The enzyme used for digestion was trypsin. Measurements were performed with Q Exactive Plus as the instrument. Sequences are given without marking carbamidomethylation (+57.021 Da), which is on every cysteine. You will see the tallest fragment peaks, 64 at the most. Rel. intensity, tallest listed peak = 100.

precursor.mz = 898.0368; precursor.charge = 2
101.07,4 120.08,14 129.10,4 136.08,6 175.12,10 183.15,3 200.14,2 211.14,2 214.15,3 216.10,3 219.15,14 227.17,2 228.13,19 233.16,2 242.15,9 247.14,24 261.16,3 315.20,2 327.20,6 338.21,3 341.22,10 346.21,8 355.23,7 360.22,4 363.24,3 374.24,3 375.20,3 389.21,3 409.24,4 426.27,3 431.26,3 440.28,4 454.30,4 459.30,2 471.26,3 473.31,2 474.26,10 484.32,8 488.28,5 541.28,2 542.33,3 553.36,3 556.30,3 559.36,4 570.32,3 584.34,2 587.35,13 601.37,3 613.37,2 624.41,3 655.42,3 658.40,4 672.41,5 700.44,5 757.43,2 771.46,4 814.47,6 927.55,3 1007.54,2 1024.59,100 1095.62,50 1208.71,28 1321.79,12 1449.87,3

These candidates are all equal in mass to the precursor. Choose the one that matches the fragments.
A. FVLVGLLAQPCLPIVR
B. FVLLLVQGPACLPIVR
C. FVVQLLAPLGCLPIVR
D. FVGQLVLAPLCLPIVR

Answer: C

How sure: very strong, 99%
Interpreted peaks: 101.07: Q immonium | 120.08: F immonium | 175.12: y1+ | 183.15: int. PL-CO | 200.14: int. VQ-CO | 211.14: int. PL | 214.15: int. QL-CO | 219.15: a2+ | 227.17: int. LL | 228.13: int. VQ | 242.15: int. QL | 247.14: b2+ | 327.20: int. VVQ | 341.22: int. VQL | 346.21: b3+ | 355.23: int. QLL | 426.27: int. QLLA | 440.28: int. VVQL | 454.30: int. VQLL | 474.26: b4+ | 484.32: y4+ | 541.28: int. PLGCL | 559.36: a5+ | 570.32: b5-NH3+ | 587.35: b5+ | 700.44: b6+ | 757.43: y6+ | 771.46: b7+ | 814.47: y7+ | 927.55: y8+ | 1024.59: y9+ | 1095.62: y10+ | 1208.71: y11+ | 1321.79: y12+ | 1449.87: y13+